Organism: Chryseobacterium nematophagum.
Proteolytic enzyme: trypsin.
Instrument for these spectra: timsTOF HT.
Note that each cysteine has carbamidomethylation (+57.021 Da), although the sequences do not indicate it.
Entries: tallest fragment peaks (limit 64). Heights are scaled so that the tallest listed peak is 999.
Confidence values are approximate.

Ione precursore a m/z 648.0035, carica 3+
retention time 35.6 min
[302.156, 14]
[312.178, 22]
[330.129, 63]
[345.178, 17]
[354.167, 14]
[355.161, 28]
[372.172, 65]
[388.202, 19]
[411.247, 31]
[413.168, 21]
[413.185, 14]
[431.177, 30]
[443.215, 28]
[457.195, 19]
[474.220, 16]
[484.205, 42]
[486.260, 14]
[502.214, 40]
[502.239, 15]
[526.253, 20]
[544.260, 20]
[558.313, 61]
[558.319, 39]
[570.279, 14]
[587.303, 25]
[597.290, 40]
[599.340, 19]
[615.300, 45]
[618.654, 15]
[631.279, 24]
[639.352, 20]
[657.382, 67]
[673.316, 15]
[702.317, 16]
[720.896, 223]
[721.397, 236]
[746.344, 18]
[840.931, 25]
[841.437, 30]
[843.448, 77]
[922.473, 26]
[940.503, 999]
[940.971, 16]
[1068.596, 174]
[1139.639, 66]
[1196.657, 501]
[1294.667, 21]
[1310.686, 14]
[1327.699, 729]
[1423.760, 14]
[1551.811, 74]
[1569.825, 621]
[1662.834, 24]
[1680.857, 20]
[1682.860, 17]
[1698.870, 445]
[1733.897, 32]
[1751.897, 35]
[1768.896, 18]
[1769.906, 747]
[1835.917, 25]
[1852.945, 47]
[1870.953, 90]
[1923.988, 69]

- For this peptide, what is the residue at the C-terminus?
  The residue is arginine (R).

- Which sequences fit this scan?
  ATAEELMGAKPGEVFVHR, probability 0.99

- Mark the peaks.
  302.156: int. LMG
312.178: y2
330.129: int. AEE
355.161: b4-H2O
388.202: int. MGAK
411.247: y3
431.177: int. TAEE
443.215: int. AEEL
474.220: a5
484.205: b5-H2O
502.214: b5
558.313: y4
570.279: b12-NH3^2
587.303: a6
597.290: b6-H2O
615.300: b6
657.382: y5
720.896: y13^2
721.397: y13^2 iso1
746.344: b7
840.931: y15-H2O^2
841.437: y15-H2O^2 iso1
843.448: y7
940.503: y8
1068.596: y9
1139.639: y10
1196.657: y11
1327.699: y12
1423.760: y13-NH3
1551.811: y14-H2O
1569.825: y14
1680.857: y15-H2O
1698.870: y15
1751.897: y16-H2O
1769.906: y16
1852.945: y17-H2O
1870.953: y17

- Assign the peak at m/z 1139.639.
  The ion y10 accounts for m/z 1139.639: the last 10 residues (AKPGEVFVHR), charge 1+.

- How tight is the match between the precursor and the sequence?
  Computed m/z 647.9999, giving +5.6 ppm error.